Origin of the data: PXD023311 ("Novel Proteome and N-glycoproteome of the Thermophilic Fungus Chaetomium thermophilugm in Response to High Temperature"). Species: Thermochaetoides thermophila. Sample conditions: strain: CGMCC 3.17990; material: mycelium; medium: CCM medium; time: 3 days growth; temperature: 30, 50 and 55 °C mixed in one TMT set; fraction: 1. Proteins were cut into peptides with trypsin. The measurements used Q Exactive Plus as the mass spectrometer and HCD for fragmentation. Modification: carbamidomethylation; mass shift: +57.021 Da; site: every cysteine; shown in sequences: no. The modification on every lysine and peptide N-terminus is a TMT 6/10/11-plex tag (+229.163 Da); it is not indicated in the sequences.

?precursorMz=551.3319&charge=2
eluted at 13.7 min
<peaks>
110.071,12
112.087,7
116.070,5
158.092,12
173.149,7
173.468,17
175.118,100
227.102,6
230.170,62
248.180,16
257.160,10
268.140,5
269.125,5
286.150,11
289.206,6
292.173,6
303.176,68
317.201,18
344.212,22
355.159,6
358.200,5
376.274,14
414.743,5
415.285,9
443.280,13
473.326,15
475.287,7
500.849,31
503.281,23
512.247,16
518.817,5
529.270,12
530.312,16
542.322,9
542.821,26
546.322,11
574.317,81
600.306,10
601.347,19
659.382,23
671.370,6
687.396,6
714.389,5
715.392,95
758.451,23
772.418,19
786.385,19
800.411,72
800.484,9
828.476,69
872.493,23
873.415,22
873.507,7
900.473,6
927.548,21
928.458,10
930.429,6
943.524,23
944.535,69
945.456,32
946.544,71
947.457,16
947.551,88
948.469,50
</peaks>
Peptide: NVSANLVR
ID confidence: 99%
Not ruled out: none
Modified residues: only the fixed ones | Formula: C44[13C]4H85N14[15N]O14 | Explained intensity: 36% | Cleavages seen: 7 of 7 | Protein match: ribonuclease Z (CTHT_0022280, G0S423) | Residues: 1383-1390 | Taxon: Chaetomium thermophilum | Measured neutral mass: 1100.649 Da
Explained peaks: 112.087 is immonium R-NH3, 158.092 is y1-NH3, 175.118 is y1, 230.170 is intact tag, 257.160 is y2-NH3, 344.212 is b1, 415.285 is a2, 443.280 is b2, 530.312 is b3, 542.322 is p-H2O++, 542.821 is p-NH3++, 601.347 is b4, 659.382 is y6, 687.396 is a5, 715.392 is b5, 758.451 is y7, 800.484 is a6, 828.476 is b6, 927.548 is b7
Likely co-fragmented peptide: SWAPEQR (2+), giving 303.176 is y2, 503.281 is b2, 529.270 is y4, 574.317 is b3, 600.306 is y5, 671.370 is b4, 786.385 is y6, 800.411 is b5